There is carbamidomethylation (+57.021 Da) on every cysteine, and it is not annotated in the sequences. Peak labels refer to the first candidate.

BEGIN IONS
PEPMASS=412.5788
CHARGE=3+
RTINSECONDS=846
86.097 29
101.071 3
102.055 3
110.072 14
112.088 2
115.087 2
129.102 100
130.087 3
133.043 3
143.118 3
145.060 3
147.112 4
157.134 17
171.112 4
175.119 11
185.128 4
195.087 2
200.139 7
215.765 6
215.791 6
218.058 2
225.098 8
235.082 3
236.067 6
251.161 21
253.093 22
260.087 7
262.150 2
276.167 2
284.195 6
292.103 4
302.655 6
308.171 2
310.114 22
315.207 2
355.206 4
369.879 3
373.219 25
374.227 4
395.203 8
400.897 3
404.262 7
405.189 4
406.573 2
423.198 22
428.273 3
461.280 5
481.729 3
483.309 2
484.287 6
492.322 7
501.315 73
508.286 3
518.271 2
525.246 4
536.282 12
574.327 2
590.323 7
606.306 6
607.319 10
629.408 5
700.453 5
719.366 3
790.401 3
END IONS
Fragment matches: 86.097 = imm(L/I); 110.072 = imm(H); 112.088 = imm(R-NH3); 129.102 = y1-H2O; 130.087 = y1-NH3; 143.118 = int. GL-CO; 147.112 = y1; 171.112 = int. GL; 195.087 = int. HG; 200.139 = int. AK; 225.098 = a2; 235.082 = b2-H2O; 251.161 = y4 2+; 253.093 = b2; 284.195 = int. GLL; 292.103 = b3-H2O; 308.171 = int. HGL; 310.114 = b3; 315.207 = y5 2+; 355.206 = int. PTR; 395.203 = a4; 404.262 = y3; 405.189 = b4-H2O; 406.573 = p-H2O 3+; 423.198 = b4; 483.309 = y4-H2O; 484.287 = y4-NH3; 492.322 = y9 2+; 501.315 = y4; 508.286 = a5; 518.271 = b5-H2O; 536.282 = b5; 607.319 = b6; 629.408 = y5; 700.453 = y6
Plausible peptides:
* DHGLLAKPTRK (confidence 0.99)
Modified residues: none
Calculated monoisotopic mass: 1234.7146 Da
Intensity explained: 74%
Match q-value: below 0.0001
Protein match: Ornithine aminotransferase (EmuJ_001032200, U6I0U1)
Protein positions: 369-379
Protein's organism: Echinococcus multilocularis
Measured neutral mass: 1234.715 Da
Likely co-fragmented peptide: ALSGDAEEAKSR, 3+, precursor 411.87. Ions: 175.119 = y1; 185.128 = b2; 262.150 = y2; 461.280 = y4; 590.323 = y5; 719.366 = y6; 790.401 = y7

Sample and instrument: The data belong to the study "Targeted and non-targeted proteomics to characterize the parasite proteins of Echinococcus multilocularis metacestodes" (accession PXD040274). Sample from Echinococcus multilocularis. Sample conditions: material: metacestode vesicle tissue; method: nanoLC C18, Q Exactive, data-dependent label-free. Proteolytic enzyme: trypsin. Precursors were fragmented using HCD.